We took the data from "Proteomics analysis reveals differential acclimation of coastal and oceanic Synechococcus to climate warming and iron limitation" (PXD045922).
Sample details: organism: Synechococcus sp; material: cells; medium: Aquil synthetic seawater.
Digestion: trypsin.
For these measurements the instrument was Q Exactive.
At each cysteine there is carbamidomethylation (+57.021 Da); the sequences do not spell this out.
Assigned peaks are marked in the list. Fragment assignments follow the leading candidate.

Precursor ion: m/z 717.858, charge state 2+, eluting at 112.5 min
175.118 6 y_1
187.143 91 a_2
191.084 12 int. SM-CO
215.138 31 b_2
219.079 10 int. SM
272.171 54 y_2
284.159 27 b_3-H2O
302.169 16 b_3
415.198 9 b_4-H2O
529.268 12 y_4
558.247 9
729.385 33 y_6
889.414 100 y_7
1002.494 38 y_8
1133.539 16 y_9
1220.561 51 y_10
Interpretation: TLSMICSIQEPR
Reliability: 99%
Calculated monoisotopic mass: 1433.7007 Da | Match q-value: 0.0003 | Precursor neutral mass: 1433.701 Da | Order not fixed by the main ion series: T1-L2, S7-I8, Q9-E10